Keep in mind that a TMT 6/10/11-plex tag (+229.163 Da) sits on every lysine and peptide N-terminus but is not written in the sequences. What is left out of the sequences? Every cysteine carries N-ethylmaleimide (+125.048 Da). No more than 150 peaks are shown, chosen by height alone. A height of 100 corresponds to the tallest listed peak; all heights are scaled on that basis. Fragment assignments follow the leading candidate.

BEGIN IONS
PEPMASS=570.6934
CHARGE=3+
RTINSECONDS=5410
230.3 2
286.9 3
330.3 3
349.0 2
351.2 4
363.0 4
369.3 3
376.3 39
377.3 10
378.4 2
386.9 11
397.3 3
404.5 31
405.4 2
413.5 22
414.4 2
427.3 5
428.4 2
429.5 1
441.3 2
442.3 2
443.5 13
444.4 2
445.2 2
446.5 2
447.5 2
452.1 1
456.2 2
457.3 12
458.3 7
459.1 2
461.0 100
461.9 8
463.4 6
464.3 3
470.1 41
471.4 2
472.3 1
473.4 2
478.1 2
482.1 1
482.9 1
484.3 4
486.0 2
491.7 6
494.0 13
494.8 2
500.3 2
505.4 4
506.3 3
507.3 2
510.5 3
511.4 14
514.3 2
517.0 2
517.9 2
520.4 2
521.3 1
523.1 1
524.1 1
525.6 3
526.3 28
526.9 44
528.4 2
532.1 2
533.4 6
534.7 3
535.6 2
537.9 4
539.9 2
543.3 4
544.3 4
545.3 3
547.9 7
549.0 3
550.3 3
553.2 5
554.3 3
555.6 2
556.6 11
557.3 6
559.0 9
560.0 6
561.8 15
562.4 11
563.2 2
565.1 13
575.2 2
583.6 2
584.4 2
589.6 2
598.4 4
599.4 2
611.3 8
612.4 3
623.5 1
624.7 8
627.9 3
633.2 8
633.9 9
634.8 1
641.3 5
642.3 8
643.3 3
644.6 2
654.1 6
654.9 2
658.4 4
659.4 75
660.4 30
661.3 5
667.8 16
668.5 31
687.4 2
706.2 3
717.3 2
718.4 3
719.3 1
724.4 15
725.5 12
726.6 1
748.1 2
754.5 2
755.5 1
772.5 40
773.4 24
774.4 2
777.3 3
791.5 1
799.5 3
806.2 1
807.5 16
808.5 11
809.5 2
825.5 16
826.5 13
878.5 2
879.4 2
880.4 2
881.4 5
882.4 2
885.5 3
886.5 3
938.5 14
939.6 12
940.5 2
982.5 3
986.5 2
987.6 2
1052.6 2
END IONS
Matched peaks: 461.0 -> b7-H2O++ | 659.4 -> y4+ | 470.1 -> b7++ | 772.5 -> y5+ | 376.3 -> y1+ | 404.5 -> b6-H2O++ | 660.4 -> y4+ M+1 | 526.3 -> a3+ or b8++ | 773.4 -> y5+ M+1 | 413.5 -> b6++ | 825.5 -> b6+ | 807.5 -> b6-H2O+ | 667.8 -> b11++ | 724.4 -> b5+ | 938.5 -> b7+ | 494.0 -> y7++ | 443.5 -> y6++ | 565.1 -> parent-H2O+++ | 457.3 -> b2+ | 562.4 -> y3+ | 386.9 -> y5++ | 377.3 -> y1+ M+1 | 624.7 -> b10++ | 642.3 -> y4-NH3+ | 611.3 -> b4+ | 463.4 -> y2+ | 641.3 -> y4-H2O+ | 885.5 -> y6+ | 612.4 -> b4+ M+1 | 643.3 -> y4-NH3+ M+1 | 986.5 -> y7+ | 563.2 -> y3+ M+1
Candidates, best first:
#1 NIPGITLLN[Ammonia-loss]VSK	medium

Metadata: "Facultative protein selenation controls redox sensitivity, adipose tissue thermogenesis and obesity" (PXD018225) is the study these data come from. The sample was prepared from Mus musculus. Enzyme: trypsin. Which instrument and fragmentation? LTQ Orbitrap Velos and CID. Fragment masses are of low resolution, good to about 0.5 m/z.